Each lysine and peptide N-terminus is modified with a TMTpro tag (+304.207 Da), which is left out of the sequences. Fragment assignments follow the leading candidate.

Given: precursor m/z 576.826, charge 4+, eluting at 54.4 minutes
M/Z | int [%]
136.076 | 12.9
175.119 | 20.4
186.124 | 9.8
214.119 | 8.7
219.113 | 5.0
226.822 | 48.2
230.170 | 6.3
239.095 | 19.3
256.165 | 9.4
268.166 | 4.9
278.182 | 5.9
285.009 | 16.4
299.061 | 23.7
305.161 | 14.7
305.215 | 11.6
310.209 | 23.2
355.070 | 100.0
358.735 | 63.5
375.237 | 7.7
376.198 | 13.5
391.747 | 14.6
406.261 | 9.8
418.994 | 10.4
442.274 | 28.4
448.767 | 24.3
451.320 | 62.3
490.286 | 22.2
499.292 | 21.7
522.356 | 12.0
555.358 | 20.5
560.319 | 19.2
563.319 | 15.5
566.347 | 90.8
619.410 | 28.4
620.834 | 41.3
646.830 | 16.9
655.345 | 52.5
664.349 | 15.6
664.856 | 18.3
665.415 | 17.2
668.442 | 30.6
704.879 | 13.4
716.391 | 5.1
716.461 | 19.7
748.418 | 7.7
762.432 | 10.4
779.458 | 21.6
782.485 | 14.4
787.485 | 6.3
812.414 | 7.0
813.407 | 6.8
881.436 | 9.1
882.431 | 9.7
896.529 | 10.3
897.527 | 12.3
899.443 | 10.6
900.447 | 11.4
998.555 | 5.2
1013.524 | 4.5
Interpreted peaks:
y2	566.347
y1	451.320
b9-H2O^2	655.345
b8^2	620.834
b3	668.442
b1	442.274
b5^2	448.767
b6-H2O^2	490.286
b6^2	499.292
y4	779.458
b2	555.358
b9^2 isotope	664.856
y3	665.415
b9^2	664.349
b7^2	563.319
b4^2	391.747
b4	782.485
y10^2	704.879
intact tag	305.215
y4-NH3	762.432
b5	896.529
VN-CO internal	186.124
VN internal	214.119
b2^2	278.182
Leading candidate: HIINNTQDSVVNVDK
Probability correct: 99%
Mods: only the fixed ones; Monoisotopic mass: 2303.2731 Da; Intensity explained: 49%; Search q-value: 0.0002; Precursor neutral mass: 2303.275 Da; Order not fixed by the main ion series: none
Looks chimeric with: TYNESLPPAK, charge 3, m/z 576.67; its peaks: y2 522.356, y3 619.410, y4 716.461, b4 812.414, b5 899.443

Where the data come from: The digestion used trypsin. The peptides were measured on Orbitrap Fusion Lumos.